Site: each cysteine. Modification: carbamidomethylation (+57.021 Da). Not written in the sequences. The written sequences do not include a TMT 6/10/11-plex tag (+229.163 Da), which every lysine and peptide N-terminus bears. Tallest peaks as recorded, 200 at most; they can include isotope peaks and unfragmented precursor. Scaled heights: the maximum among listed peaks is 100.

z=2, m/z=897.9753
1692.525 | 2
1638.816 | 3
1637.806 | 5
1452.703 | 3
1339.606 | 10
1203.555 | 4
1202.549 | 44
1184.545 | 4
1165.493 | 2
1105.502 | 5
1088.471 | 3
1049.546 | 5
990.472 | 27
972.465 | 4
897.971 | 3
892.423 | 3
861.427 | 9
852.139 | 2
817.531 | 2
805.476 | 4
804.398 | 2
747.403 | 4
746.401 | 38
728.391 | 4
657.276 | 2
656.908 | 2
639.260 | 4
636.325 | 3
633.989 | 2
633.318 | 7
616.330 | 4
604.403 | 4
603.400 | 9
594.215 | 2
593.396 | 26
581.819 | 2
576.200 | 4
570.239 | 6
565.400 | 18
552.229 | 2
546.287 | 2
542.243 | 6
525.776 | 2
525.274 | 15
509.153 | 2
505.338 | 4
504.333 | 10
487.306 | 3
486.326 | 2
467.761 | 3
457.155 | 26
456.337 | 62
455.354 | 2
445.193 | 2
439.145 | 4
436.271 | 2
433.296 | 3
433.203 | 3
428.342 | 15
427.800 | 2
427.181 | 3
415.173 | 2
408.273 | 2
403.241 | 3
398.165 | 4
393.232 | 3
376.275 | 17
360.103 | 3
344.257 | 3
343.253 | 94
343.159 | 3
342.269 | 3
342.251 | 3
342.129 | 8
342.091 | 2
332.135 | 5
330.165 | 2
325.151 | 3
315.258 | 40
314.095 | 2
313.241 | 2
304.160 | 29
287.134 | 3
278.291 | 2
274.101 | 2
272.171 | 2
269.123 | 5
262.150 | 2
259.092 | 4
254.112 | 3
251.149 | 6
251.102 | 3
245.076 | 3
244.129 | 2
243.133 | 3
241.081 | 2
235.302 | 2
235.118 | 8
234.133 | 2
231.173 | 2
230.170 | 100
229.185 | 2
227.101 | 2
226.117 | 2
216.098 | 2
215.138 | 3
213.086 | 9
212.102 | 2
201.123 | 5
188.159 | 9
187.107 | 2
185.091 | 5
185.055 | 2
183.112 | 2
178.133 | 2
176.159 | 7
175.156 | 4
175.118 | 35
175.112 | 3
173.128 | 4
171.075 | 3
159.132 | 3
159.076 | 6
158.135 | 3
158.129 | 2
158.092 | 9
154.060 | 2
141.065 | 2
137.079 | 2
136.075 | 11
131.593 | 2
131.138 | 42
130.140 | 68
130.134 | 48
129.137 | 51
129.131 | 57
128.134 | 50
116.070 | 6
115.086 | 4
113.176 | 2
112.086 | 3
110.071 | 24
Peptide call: LIHPDEDISLEER [99%]
Matched intensity: 81%; Cleavages seen: 12 of 12; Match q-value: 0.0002; Precursor neutral mass: 1793.936 Da
Fragment ions:
  110.071 immonium H
  112.086 immonium R-NH3
  128.134 reporter
  129.131 reporter
  129.137 reporter
  130.134 reporter
  130.140 reporter
  131.138 reporter
  158.092 y1-NH3
  173.128 internal-IS-CO
  175.118 y1
  183.112 internal-IS-H2O
  185.091 internal-PD-CO
  201.123 internal-IS
  213.086 internal-PD
  215.138 internal-LE-CO
  230.170 intact tag
  231.173 intact tag 13C
  235.118 internal-HP
  241.081 internal-EE-H2O
  243.133 internal-LE
  245.076 internal-DE
  251.149 internal-IH
  259.092 internal-EE
  287.134 y2-NH3
  304.160 y2
  315.258 a1
  330.165 internal-SLE
  342.091 internal-DED-H2O
  342.129 internal-PDE
  343.253 b1
  344.257 b1 13C
  360.103 internal-DED
  428.342 a2
  433.203 y3
  445.193 internal-EDIS
  456.337 b2
  457.155 internal-PDED
  467.761 b6²⁺
  525.274 b7²⁺
  525.776 b7²⁺ 13C
  546.287 y4
  565.400 a3
  570.239 internal-PDEDI
  581.819 b8²⁺
  593.396 b3
  616.330 b9-H2O²⁺
  633.318 y5
  728.391 y6-H2O
  746.401 y6
  747.403 y6 13C
  805.476 b5
  861.427 y7
  897.971 p²⁺
  972.465 y8-H2O
  990.472 y8
  1049.546 b7
  1088.471 y9-NH3
  1105.502 y9
  1184.545 y10-H2O
  1202.549 y10
  1203.555 y10 13C
  1339.606 y11
  1452.703 y12

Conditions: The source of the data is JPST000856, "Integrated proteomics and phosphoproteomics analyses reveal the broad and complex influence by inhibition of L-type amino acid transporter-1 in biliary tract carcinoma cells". The specimen is from Homo sapiens. Experimental condition: strain: KKU-213; material: biliary tract cancer cells; extract: whole proteome. Peptides were produced with trypsin as the protease. Run on Q Exactive.